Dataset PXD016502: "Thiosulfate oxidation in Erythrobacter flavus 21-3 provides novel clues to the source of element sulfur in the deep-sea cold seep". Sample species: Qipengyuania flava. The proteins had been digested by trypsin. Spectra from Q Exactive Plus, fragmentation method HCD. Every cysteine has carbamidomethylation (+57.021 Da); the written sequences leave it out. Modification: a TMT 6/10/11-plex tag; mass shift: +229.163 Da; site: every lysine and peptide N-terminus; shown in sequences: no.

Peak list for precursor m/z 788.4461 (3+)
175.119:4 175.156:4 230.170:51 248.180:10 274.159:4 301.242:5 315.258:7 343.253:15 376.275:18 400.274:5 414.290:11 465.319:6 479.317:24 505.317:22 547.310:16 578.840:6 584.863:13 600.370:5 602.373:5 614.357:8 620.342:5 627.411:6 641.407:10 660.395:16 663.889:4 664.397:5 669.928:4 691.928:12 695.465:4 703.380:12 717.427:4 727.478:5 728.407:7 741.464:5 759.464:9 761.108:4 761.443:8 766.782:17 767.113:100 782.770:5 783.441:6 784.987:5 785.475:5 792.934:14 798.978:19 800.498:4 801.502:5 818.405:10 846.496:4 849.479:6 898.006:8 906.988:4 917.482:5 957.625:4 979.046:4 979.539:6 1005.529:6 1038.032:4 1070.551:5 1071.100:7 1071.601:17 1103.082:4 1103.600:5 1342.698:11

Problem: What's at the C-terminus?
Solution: The residue is lysine (K).

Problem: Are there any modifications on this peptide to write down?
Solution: Yes, this peptide carries oxidation on M11.

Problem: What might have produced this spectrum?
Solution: LAWKPNLTVDM(+15.99)DEK (confidence 99%)

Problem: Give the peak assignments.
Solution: y1 +K at 376.28 | y2 +E at 505.32 | y3 +D at 620.34 | b1 +L at 343.25 | b2 +A at 414.29 | b3 +W at 600.37 | b4 +K at 957.63 | b4++ at 479.32 | b6++ +PN at 584.86 | b7++ +L at 641.41 | b8++ +T at 691.93 | b9++ +V at 741.46 | b10++ +D at 798.98 | y4-CH4SO at 703.38 | y5-CH4SO at 818.41 | y10-CH4SO at 1342.70 | a1 at 315.26 | prec-CH4SO+++ at 767.11 | prec-NH3+++ at 782.77 | intact tag at 230.17

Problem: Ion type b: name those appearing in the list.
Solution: b1, b2, b3, b4, b6, b7, b8, b9 and b10.

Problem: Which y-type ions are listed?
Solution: y1, y2 and y3.

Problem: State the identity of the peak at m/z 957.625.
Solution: m/z 957.625 is b4: the first 4 residues (LAWK), charge 1+.

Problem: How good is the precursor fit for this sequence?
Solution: Since the calculated m/z is 788.4464, the error works out to -0.4 ppm.